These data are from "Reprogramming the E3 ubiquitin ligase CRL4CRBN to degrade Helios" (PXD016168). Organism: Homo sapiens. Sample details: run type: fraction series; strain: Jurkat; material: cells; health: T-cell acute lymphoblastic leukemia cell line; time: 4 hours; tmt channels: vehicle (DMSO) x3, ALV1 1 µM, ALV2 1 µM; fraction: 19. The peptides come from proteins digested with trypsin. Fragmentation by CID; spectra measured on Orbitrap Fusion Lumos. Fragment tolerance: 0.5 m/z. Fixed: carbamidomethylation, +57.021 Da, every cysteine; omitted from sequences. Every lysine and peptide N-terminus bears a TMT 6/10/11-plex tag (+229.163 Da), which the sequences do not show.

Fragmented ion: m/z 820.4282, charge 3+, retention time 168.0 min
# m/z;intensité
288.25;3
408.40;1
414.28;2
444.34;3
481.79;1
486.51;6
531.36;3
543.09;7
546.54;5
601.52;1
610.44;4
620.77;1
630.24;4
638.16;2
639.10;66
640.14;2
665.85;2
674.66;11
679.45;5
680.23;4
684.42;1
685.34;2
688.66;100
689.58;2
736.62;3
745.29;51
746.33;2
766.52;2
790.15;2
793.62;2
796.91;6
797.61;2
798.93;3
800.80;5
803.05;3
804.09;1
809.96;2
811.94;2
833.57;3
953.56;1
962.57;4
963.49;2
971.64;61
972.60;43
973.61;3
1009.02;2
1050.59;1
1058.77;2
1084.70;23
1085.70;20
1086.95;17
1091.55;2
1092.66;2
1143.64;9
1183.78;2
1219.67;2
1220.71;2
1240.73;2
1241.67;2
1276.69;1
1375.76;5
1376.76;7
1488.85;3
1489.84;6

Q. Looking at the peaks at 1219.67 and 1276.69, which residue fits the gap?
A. Observed 57.02, residue mass 57.02, matched to glycine (G).

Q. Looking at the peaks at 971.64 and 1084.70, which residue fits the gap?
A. The gap amounts to 113.06; the matching residue is leucine or isoleucine (L/I) at residue mass 113.08.

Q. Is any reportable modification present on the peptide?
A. No, there is none to report.

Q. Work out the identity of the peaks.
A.
288.25 → y2
444.34 → y4
531.36 → y5
971.64 → y9
486.51 → y9²⁺
1084.70 → y10
543.09 → y10²⁺
1183.78 → y11
1240.73 → y12
833.57 → b6
962.57 → b7
1091.55 → b8
1219.67 → b9
1276.69 → b10
639.10 → b10²⁺
1375.76 → b11
688.66 → b11²⁺
1488.85 → b12
745.29 → b12²⁺
793.62 → b13²⁺
1086.95 → b19²⁺
679.45 → b11-H2O²⁺
963.49 → b7 M+1
972.60 → y9 M+1
1092.66 → b8 M+1
1241.67 → y12 M+1

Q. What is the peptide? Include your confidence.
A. ALSCTAEEQGVLPDDLSGVIR
Probability: 0.99
Next best: nothing close